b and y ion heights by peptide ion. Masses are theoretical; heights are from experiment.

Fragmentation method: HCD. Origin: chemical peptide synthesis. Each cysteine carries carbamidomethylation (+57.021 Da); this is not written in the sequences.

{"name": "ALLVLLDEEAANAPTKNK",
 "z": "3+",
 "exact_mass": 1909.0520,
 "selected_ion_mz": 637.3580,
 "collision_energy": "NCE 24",
 "mz": [147.113,185.128,261.156,298.213,389.251,397.281,510.365,522.278,586.799,587.351,623.449,644.312,658.388,700.854,757.396,772.431,806.931,843.468,863.473,914.505,920.015,1043.548,1172.591,1287.618],
 "height": [19,384,21,356,5,175,68,8,47,27,23,228,14,515,1000,23,746,25,710,15,7,12,8,11],
 "ann": ["y1","b2","y2","b3","y3","b4","b5","y10++","y11++","y5","b6","y12++","y6","y13++","y14++","y7","y15++","y8","y16++","y9","y17++","y10","y11","y12"]}

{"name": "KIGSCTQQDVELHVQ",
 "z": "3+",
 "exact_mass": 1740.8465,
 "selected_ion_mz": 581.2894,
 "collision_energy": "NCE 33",
 "mz": [147.076,242.186,246.145,273.639,299.208,324.163,362.703,383.204,386.240,388.192,452.221,484.246,496.288,509.735,546.270,548.275,625.330,647.318,724.399,775.377,839.426,903.435,967.484,1018.462],
 "height": [636,256,264,28,143,96,78,1000,207,132,103,23,635,110,439,30,898,481,500,427,531,40,192,217],
 "ann": ["y1","b2","y2","b5++","b3","b6++","y6++","y3","b4","b7++","b8++","y8++","y4","b9++","b5","y9++","y5","b6","y6","b7","y7","b8","y8","b9"]}

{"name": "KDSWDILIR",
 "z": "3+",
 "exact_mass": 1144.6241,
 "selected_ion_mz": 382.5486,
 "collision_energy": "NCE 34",
 "mz": [166.084,175.119,201.147,244.129,259.124,288.203,331.161,401.287,514.371,517.241,629.398,632.267,745.352],
 "height": [23,679,28,104,16,622,53,1000,207,40,54,336,31],
 "ann": ["b3++","y1","y3++","b2","b4++","y2","b3","y3","y4","b4","y5","b5","b6"]}

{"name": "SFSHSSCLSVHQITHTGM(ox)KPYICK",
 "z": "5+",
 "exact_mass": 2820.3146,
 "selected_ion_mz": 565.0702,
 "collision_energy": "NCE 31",
 "mz": [147.113,235.108,307.143,340.675,397.150,417.539,420.228,453.203,459.199,478.241,497.208,506.751,557.275,577.289,583.291,610.311,615.272,625.805,639.322,676.328,677.017,679.301,680.344,730.360,786.367,788.382,793.293],
 "height": [411,442,577,410,107,141,172,107,92,78,94,178,588,1000,294,376,136,447,768,213,203,270,768,285,215,521,261],
 "ann": ["y1","b2","y2","y5++","b7++","y10+++","y3","b12+++","b4","y7++","b9++","y8++","y9++","y14+++","y4","y15+++","b11++","y10++","y16+++","y11++","y17+++","b12++","y5","y18+++","b14++","y20+++","b7"]}

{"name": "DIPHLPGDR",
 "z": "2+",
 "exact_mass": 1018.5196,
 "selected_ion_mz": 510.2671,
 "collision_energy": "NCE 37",
 "mz": [175.119,229.118,326.171,347.685,396.212,444.220,463.230,557.304,694.363,791.416],
 "height": [318,49,27,389,452,1000,61,605,242,308],
 "ann": ["y1","b2","b3","y6++","y7++","y4","b4","y5","y6","y7"]}

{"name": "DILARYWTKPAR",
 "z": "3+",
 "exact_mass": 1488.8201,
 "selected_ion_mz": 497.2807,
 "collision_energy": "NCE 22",
 "mz": [172.108,175.119,229.118,236.156,286.679,342.202,343.209,379.719,459.745,461.251,471.304,510.269,539.301,569.341,572.352,574.317,574.820,622.843,631.362,732.404,918.483,1019.531,1147.626],
 "height": [9,7,169,13,18,27,148,10,9,8,36,11,29,10,60,5,286,43,1000,20,22,34,5],
 "ann": ["y3++","y1","b2","y4++","y5++","b3","y3","y6++","b7++","y7++","y4","b8++","y8++","b5","y5","b9++","y9++","b10++","y10++","b6","b7","b8","b9"]}